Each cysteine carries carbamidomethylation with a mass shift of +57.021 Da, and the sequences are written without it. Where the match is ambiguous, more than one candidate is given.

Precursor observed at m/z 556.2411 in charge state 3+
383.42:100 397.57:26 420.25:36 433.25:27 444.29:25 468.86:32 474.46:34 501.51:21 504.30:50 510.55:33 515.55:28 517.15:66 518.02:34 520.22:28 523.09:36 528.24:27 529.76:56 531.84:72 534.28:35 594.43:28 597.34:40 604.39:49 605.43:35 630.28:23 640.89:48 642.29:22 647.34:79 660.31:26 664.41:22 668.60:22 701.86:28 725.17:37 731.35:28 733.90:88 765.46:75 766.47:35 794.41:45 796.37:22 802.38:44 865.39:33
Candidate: AEDASGEAAAM(ox)LNNMR
Chance of being right: 0.99
Modifications: oxidation on M11 | Elemental formula: C64H107N21O27S2 | Calculated mass: 1665.7087 Da | Mass error: -4.3 ppm | Matched intensity: 41% | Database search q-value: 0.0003
Labelled peaks: 733.90 = y14²⁺, 647.34 = y5, 504.30 = y9²⁺, 640.89 = y12²⁺, 794.41 = y6, 802.38 = b9, 597.34 = y11²⁺, 420.25 = y3, 534.28 = y4, 865.39 = y7, 468.86 = y8²⁺, 731.35 = b8, 433.25 = y7²⁺, 660.31 = b7, 630.28 = y5-NH3, 642.29 = b7-H2O

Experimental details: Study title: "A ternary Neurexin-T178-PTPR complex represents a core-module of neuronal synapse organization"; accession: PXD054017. Organisms in this study: Mus musculus and Rattus norvegicus. Experimental condition: material: brain membrane fraction; treatment: affinity purification with anti-PTPRS; method: Orbitrap Elite, CID top10. Protease used: trypsin. Fragmentation technique: CID. Fragment m/z values are accurate only to about 0.5.